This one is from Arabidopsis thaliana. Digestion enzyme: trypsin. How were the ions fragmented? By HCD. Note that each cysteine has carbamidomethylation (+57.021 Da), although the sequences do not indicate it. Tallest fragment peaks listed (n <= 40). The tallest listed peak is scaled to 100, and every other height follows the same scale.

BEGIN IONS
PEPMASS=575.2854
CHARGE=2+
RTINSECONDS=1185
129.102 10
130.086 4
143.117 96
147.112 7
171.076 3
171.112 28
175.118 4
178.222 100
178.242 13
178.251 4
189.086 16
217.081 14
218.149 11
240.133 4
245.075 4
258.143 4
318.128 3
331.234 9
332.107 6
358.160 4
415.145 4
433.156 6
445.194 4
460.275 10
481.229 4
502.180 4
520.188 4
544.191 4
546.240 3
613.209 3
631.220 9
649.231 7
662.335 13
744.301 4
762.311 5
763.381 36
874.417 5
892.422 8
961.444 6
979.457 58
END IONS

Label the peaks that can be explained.
147.11 [y1], 218.15 [y2], 331.23 [y3], 460.28 [y4], 662.34 [y6], 763.38 [y7], 892.42 [y8], 979.46 [y9], 171.11 [b2], 258.14 [b3], 129.10 [y1-H2O], 130.09 [y1-NH3], 874.42 [y8-H2O], 961.44 [y9-H2O], 481.23 [y9-H2O²⁺], 240.13 [b3-H2O], 143.12 [a2], 171.08 [TS-H2O internal], 189.09 [TS internal], 217.08 [SE internal], 245.08 [DE internal], 318.13 [SET internal], 332.11 [SDE internal], 358.16 [DEL internal], 433.16 [ETSD internal], 445.19 [SDEL internal]

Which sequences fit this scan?
#1 AVSETSDELAK	99%

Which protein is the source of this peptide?
Chlorophyll a-b binding protein CP26, chloroplastic (LHCB5, Q9XF89), residues 51 to 61 (not unique: other genes encoding it, 1).

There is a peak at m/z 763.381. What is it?
m/z 763.381 is assigned as y7, that is, the last 7 residues (TSDELAK), charge 1+.